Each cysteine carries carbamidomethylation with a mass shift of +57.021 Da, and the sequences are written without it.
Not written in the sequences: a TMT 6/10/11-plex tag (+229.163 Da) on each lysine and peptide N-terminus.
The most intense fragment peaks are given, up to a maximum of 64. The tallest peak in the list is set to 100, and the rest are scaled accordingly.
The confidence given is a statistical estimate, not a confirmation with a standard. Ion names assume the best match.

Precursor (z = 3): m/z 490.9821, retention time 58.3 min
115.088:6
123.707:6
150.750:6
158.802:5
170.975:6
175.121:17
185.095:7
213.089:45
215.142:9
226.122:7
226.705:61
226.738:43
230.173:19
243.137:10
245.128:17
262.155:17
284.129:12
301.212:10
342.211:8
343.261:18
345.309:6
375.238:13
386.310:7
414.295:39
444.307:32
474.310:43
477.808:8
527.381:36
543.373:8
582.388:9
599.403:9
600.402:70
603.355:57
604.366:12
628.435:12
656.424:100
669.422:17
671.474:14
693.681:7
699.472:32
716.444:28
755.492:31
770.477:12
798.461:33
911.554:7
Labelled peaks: y1 at 175.12, int(IE-28) at 215.14, intact tag at 230.17, int(IE) at 243.14, y2-17 at 245.13, y2 at 262.16, b1 at 301.21, int(IEV) at 342.21, y3 at 375.24, a2 at 386.31, b2 at 414.30, y4 at 474.31, b3 at 527.38, y5 at 603.36, y5 M+1 at 604.37, a4 at 628.44, b4 at 656.42, y6 at 716.44, b5 at 755.49
Candidate peptides:
- ALIEVLEVLSR - 0.99
Mass error: +15.2 ppm
Matched intensity: 50%
Cleavages seen: 10 of 10
Order taken from the database: none

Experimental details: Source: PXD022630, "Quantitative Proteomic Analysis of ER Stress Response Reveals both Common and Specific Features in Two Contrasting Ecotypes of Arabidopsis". The sample analysed here came from Arabidopsis thaliana. Sample conditions: material: whole seedlings. The proteins underwent trypsin digestion. Mass spectrometer Q Exactive, fragmentation HCD.